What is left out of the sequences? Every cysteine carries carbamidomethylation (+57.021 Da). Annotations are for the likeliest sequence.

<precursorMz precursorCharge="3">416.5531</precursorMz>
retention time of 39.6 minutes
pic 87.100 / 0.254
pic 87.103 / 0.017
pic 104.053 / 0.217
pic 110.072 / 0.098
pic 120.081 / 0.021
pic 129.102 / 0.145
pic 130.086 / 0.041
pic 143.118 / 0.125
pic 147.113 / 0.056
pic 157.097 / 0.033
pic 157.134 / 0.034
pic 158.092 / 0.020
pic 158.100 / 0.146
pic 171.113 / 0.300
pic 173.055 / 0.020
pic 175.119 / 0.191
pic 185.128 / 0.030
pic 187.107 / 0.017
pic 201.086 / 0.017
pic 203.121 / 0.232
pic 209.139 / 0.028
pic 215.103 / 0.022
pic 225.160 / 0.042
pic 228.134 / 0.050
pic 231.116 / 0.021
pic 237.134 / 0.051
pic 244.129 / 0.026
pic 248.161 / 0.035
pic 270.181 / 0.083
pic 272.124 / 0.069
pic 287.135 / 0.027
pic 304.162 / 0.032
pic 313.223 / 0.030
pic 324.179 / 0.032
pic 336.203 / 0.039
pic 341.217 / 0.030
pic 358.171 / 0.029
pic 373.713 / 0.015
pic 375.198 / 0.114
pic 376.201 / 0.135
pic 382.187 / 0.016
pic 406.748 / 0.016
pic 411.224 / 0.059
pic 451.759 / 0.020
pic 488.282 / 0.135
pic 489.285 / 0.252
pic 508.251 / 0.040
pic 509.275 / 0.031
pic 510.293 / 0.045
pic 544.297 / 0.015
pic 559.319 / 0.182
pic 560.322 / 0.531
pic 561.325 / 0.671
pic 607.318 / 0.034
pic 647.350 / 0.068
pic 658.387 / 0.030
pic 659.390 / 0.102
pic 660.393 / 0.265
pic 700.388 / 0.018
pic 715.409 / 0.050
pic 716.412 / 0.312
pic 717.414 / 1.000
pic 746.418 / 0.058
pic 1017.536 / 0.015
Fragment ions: y1 +K 147.113, y2 +T 248.161, y3 +Y 411.224, y4 +V 510.293, y5 +H 647.350, y5²⁺ 324.179, y6 +V 746.418, y6²⁺ 373.713, y8²⁺ +GV 451.759, y9 +D 1017.536, y9²⁺ 509.275, b2 +MV 231.116, y1-H2O 129.102, y1-NH3 130.086, a2 203.121, immonium M 104.053, immonium H 110.072
Likeliest peptide: MVDGVVHVYTK
Estimated confidence: 99%
Calculated mass: 1246.6380 Da; Precursor error: -0.4 ppm; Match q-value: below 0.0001; Organism: Dicentrarchus labrax; Measured neutral mass: 1246.637 Da

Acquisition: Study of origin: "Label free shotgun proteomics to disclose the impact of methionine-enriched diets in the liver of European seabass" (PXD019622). The analysed material came from Dicentrarchus labrax. The sample: material: liver; time: 85 days of feeding. Digestion: trypsin. Source instrument: Q Exactive.